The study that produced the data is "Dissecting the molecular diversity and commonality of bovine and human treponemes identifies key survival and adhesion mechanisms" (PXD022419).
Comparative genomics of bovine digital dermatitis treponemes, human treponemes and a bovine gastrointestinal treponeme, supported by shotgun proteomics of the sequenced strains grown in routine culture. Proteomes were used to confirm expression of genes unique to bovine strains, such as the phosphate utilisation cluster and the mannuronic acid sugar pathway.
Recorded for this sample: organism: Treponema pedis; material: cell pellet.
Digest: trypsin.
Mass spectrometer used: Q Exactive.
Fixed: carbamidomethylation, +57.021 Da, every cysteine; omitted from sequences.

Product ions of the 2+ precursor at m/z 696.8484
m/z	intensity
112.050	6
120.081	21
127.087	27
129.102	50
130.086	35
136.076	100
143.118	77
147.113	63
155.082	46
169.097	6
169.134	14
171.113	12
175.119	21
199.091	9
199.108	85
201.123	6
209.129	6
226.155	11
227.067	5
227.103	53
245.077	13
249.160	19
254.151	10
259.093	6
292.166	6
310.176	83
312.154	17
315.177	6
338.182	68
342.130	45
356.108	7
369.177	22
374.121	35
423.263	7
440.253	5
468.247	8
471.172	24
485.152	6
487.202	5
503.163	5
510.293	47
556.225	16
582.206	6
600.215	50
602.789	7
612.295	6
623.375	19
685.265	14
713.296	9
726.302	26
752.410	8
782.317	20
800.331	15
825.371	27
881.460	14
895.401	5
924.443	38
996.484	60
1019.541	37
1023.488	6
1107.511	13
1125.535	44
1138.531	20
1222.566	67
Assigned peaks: 147.113 = y1 | 310.176 = y2 | 423.263 = y3 | 510.293 = y4 | 623.375 = y5 | 752.410 = y6 | 881.460 = y7 | 996.484 = y8 | 1125.535 = y9 | 1222.566 = y10 | 171.113 = b2 | 129.102 = y1-H2O | 130.086 = y1-NH3 | 292.166 = y2-H2O | 1107.511 = y9-H2O | 602.789 = y10-H2O²⁺ | 143.118 = a2 | 199.108 = int PE-CO | 201.123 = int IS | 227.067 = int ED-H2O | 227.103 = int PE | 245.077 = int ED | 259.093 = int EE | 342.130 = int PED | 356.108 = int EDE-H2O | 374.121 = int EDE | 471.172 = int PEDE | 487.202 = int DEEI | 503.163 = int EDEE | 600.215 = int PEDEE | 713.296 = int PEDEEI | 136.076 = immonium Y
What it could be:
1) GLPEDEEISIYK (secure, 99%)
Modifications: none
Molecular formula: C62H97N13O23
Calculated mass: 1391.6820 Da
Cleavages seen: 10 of 11
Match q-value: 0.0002
Measured neutral mass: 1391.682 Da